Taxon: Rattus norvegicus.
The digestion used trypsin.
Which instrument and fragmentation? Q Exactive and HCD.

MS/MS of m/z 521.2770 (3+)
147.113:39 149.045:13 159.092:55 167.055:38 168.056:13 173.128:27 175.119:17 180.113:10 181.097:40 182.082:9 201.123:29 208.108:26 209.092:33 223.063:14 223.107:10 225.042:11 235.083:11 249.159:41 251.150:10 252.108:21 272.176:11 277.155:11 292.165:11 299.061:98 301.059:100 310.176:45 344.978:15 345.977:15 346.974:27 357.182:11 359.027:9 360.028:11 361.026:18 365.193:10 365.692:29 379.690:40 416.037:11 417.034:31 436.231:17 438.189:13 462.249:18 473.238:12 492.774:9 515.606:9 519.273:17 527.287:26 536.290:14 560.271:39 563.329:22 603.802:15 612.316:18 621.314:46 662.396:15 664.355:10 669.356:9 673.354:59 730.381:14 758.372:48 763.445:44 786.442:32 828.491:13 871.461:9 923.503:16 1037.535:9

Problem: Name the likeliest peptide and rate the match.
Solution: QPLWNHLLSYYK 99%

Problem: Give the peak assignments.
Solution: 147.113 -> y1+ | 159.092 -> W immonium | 173.128 -> LS-CO internal | 201.123 -> LS internal | 208.108 -> b2-H2O+ | 209.092 -> b2-NH3+ | 251.150 -> HL internal | 252.108 -> NH internal | 292.165 -> y2-H2O+ | 310.176 -> y2+ | 365.193 -> NHL internal | 379.690 -> b6-H2O++ | 436.231 -> b7-H2O++ | 438.189 -> WNH internal | 462.249 -> y7++ | 473.238 -> y3+ | 492.774 -> b8-H2O++ | 515.606 -> prec-NH3+++ | 519.273 -> y8++ | 536.290 -> b9-H2O++ | 560.271 -> y4+ | 603.802 -> y9-NH3++ | 612.316 -> y9++ | 621.314 -> b5-H2O+ | 673.354 -> y5+ | 758.372 -> b6-H2O+ | 786.442 -> y6+ | 871.461 -> b7-H2O+ | 923.503 -> y7+ | 1037.535 -> y8+

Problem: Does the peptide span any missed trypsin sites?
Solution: No missed cleavages.

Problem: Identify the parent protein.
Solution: Regulator of nonsense transcripts 1 (Upf1, A0A0U1RS25), residues 888 to 899.

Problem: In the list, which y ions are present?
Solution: y1, y2, y3, y4, y5, y6, y7, y8 and y9.

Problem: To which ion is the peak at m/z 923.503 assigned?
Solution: What appears at m/z 923.503 is y7+, namely the last 7 residues (HLLSYYK), charge 1+.